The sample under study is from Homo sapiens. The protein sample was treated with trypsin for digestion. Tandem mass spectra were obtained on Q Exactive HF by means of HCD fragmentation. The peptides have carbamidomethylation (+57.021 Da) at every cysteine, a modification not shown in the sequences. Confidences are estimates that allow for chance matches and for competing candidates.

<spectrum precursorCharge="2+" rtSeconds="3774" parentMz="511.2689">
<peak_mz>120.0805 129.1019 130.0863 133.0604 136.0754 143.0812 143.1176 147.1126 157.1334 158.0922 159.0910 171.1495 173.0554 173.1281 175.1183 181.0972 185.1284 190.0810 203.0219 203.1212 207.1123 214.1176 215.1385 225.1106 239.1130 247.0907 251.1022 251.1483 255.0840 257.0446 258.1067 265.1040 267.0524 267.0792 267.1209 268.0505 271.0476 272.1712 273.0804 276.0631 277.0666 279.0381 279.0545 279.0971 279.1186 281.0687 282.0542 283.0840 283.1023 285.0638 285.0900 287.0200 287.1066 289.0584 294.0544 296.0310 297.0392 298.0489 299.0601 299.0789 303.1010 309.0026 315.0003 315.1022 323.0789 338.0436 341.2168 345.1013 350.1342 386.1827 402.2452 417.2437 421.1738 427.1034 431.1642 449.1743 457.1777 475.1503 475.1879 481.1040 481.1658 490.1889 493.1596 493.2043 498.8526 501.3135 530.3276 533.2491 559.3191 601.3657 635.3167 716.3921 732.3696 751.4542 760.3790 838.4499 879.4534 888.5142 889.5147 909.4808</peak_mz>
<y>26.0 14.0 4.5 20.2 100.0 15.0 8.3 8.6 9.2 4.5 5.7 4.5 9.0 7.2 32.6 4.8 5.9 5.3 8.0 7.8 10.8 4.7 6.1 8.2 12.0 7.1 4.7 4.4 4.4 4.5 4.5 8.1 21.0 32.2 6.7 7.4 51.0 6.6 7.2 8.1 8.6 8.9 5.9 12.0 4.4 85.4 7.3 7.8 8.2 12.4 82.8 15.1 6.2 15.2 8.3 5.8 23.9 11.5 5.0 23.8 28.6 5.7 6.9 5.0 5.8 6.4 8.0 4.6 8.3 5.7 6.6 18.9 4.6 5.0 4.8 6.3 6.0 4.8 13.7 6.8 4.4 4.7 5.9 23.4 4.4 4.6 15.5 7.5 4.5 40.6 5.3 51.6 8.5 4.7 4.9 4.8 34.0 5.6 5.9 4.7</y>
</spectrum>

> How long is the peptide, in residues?
Residue count: 9.

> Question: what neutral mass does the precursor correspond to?
1020.523 Da, obtained as 2 × (m/z − 1.00728).

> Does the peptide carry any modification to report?
No reportable modification.

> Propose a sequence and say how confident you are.
AAYDAILER
Confidence in the match: confident
Alternatives: n/a

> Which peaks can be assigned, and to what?
imm(Y) 136.0754, b2 143.0812, y1-NH3 158.0922, y1 175.1183, int. AYD 350.1342, y3 417.2437, b4 421.1738, y4 530.3276, y5 601.3657, y6 716.3921, y7 879.4534

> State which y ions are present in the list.
y1, y3, y4, y5, y6 and y7.

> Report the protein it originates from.
Mitogen-activated protein kinase 8 (MAPK8, P45983), residues 42 to 50.

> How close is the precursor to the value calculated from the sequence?
A theoretical m/z of 511.2693 puts the error at -0.7 ppm.